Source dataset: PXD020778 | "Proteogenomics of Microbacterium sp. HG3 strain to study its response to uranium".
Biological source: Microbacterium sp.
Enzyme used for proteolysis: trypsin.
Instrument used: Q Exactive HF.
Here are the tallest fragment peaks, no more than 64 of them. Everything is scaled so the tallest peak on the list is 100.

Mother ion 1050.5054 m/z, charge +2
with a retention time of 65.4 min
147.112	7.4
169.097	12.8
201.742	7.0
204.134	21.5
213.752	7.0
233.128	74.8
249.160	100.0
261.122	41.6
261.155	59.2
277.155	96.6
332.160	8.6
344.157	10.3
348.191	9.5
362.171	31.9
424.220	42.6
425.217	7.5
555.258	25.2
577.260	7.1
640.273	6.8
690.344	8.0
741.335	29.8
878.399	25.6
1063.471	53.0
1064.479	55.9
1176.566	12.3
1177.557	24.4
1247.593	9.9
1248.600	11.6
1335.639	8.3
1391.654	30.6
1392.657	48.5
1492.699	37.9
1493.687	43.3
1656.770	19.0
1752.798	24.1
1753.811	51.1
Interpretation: YLAPYTGSAIGQHWMYGGK
Probability correct: 0.99
Molecular formula: C98H138N24O26S | Mass error: +1.3 ppm | Share of listed intensity explained: 82% | Backbone bonds with an ion: 14 of 18
Fragment assignments:
147.112	7.4 (y(1))
169.097	12.8 (internal-AP)
201.742	7.0 (none)
204.134	21.5 (y(2))
213.752	7.0 (none)
233.128	74.8 (internal-PY-28)
249.160	100.0 (a(2))
261.122	41.6 (internal-PY)
261.155	59.2 (y(3))
277.155	96.6 (b(2))
332.160	8.6 (internal-APY)
344.157	10.3 (none)
348.191	9.5 (b(3))
362.171	31.9 (internal-PYT)
424.220	42.6 (y(4))
425.217	7.5 (none)
555.258	25.2 (y(5))
577.260	7.1 (internal-PYTGSA)
640.273	6.8 (none)
690.344	8.0 (none)
741.335	29.8 (y(6))
878.399	25.6 (y(7))
1063.471	53.0 (y(9))
1064.479	55.9 (y(9) M+1)
1176.566	12.3 (y(10))
1177.557	24.4 (none)
1247.593	9.9 (y(11))
1248.600	11.6 (y(11) M+1)
1335.639	8.3 (none)
1391.654	30.6 (y(13))
1392.657	48.5 (y(13) M+1)
1492.699	37.9 (y(14))
1493.687	43.3 (none)
1656.770	19.0 (none)
1752.798	24.1 (y(16))
1753.811	51.1 (none)